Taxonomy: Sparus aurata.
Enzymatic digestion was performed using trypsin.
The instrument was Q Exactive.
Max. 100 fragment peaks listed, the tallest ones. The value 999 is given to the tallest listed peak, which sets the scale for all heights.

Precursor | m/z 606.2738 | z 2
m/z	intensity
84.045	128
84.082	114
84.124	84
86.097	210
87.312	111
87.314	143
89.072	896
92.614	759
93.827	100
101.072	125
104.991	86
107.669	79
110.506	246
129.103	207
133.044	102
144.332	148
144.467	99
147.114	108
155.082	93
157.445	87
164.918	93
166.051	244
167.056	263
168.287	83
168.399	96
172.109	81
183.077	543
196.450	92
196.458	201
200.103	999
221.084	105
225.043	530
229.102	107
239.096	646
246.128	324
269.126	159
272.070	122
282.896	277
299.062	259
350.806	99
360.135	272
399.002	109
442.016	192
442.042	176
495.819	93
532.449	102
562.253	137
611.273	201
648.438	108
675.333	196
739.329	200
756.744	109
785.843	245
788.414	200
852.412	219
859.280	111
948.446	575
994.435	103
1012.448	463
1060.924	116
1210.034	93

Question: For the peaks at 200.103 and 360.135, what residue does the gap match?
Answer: Gap: 160.032 | Match: cysteine (C) with carbamidomethylation | Residue mass: 160.031

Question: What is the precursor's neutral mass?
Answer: Subtract 1.00728 from the m/z and multiply the result by 2: 1210.533 Da.

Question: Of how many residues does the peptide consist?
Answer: Residues: 10.

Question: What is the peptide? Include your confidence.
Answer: {"AQC(cam)IQEM(ox)TSK": "99%"}

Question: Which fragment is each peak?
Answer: 84.045: immonium E-18 | 84.082: immonium K-17 | 86.097: immonium L/I | 101.072: immonium Q | 129.103: y1-18 | 133.044: immonium C(cam) | 147.114: y1 | 172.109: a2 | 183.077: b2-17 | 200.103: b2 | 360.135: b3 | 611.273: y5 | 675.333: y6-64 | 739.329: y6 | 788.414: y7-64 | 852.412: y7 | 948.446: y8-64 | 994.435: y8-18 | 1012.448: y8

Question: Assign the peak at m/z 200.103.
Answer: Peak at m/z 200.103, assigned b2: the first 2 residues (AQ), charge 1+.

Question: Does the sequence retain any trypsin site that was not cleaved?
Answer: No, none.

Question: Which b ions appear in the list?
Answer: b2 and b3.